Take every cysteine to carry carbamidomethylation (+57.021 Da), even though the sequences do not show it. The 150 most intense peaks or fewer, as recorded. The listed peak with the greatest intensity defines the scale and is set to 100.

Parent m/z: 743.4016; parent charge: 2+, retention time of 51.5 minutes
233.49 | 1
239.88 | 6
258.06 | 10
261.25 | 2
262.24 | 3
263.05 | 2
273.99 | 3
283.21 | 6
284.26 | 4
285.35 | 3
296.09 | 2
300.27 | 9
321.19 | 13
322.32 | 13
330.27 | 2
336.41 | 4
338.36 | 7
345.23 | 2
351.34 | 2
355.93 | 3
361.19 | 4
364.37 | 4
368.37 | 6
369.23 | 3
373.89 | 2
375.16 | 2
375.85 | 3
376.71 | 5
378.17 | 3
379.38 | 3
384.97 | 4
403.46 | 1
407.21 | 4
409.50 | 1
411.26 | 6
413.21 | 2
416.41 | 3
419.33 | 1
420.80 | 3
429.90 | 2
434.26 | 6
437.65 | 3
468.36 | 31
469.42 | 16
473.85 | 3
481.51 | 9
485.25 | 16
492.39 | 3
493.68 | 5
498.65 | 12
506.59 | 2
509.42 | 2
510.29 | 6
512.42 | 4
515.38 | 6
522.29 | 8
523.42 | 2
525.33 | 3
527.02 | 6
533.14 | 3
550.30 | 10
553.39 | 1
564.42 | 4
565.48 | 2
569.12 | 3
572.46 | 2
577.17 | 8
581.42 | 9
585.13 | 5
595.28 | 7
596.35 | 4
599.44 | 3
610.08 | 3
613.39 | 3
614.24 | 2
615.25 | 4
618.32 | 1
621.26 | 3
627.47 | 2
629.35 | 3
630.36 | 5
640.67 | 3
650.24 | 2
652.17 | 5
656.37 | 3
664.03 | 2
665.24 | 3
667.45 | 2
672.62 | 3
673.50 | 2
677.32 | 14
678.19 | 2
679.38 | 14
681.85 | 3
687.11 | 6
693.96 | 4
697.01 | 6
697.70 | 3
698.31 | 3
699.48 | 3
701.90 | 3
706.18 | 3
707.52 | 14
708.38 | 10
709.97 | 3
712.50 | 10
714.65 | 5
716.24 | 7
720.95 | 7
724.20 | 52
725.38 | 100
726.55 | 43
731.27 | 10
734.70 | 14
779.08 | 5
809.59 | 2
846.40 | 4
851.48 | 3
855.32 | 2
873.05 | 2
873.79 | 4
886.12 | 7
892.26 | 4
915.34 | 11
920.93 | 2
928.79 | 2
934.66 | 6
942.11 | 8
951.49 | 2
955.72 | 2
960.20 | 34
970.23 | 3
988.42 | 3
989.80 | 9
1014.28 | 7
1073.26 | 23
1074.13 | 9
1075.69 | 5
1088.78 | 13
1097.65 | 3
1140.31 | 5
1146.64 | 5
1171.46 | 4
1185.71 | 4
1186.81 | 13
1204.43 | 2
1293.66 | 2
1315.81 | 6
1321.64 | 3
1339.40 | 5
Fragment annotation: 300.27 [b(3)] | 411.26 [y(3)] | 498.65 [a(5) or y(4)] | 734.70 [prec-18(2+)] | 960.20 [y(8)] | 1075.69 [b(10)] | 1186.81 [y(10)] | 1315.81 [y(11)]
Proposed sequence: IGELLSFLDSYTK (confidence 0.90)
Theoretical neutral mass: 1484.7763 Da | Intensity explained: 10% | Bond coverage: 4 of 12

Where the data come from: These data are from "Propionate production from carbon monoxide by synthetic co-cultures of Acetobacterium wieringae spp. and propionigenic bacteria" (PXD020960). Organisms in this study: Acetobacterium wieringae and Anaerotignum neopropionicum DSM 3847. Sample details: strain: Acetobacterium wieringae strain JM + Anaerotignum neopropionicum DSM 3847; material: cell pellet; treatment: carbon monoxide with 20 mM acetate; medium: basal medium with 1 mM formate, 0.1 g/L yeast extract, 20 mM acetate, CO/N2/CO2 (50:30:20) headspace; time: day 4; extract: SDS lysate, in-gel trypsin digest; fraction: gel slice 1. Protease used: trypsin. Measured on LTQ Orbitrap (CID). Expect fragment mass errors of up to 0.5 m/z.